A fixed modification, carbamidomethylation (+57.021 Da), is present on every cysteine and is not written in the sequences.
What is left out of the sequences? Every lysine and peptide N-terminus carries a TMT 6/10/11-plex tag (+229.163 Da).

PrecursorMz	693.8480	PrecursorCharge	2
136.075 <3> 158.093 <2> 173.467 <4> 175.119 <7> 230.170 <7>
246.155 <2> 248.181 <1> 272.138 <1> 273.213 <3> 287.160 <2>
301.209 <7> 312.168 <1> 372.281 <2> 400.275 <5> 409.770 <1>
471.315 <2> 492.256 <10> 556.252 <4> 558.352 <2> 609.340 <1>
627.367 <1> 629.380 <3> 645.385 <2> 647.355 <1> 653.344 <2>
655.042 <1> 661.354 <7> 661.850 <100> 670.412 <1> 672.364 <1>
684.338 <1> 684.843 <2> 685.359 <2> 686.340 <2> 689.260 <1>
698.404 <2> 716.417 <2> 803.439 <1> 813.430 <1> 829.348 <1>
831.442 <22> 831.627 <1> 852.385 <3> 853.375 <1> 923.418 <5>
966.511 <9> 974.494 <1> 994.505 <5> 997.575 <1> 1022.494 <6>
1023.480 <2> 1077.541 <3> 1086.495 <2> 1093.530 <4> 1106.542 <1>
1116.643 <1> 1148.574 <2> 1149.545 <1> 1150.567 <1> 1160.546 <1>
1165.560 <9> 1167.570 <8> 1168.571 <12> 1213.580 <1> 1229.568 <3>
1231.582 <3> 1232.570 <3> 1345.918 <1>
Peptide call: AVASSADYM(+15.99)AR - secure, 99%
Modifications: oxidation on M9 | Elemental formula: C55[13C]4H96N15[15N]O20S | Monoisotopic mass: 1385.6812 Da | Cleavages seen: 10 of 10 | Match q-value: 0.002 | Protein match: ACT domain-containing protein (CHLRE_18g749447v5, A0A2K3CNJ5) | Species: Chlamydomonas reinhardtii
Peak identities: 136.08 is imm. Y, 158.09 is y1-NH3, 175.12 is y1, 230.17 is cleaved tag, 246.16 is y2, 273.21 is a1, 301.21 is b1, 372.28 is a2, 400.28 is b2, 471.32 is b3, 492.26 is y4-CH4SO, 556.25 is y4, 558.35 is b4, 627.37 is b5-H2O, 645.39 is b5, 661.85 is parent-CH4SO++, 684.84 is parent-H2O++, 698.40 is b6-H2O, 716.42 is b6, 813.43 is b7-H2O, 829.35 is y7, 831.44 is b7, 852.39 is y8-CH4SO, 923.42 is y9-CH4SO, 966.51 is a8, 994.51 is b8, 1022.49 is y10-CH4SO, 1077.54 is b9-CH4SO, 1086.50 is y10, 1148.57 is b10-CH4SO

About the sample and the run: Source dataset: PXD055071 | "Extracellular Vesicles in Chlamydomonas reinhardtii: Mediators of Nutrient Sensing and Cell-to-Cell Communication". The sample originates from Chlamydomonas reinhardtii. Proteolytic enzyme: trypsin. Tandem mass spectra were obtained on Orbitrap Fusion by means of HCD fragmentation.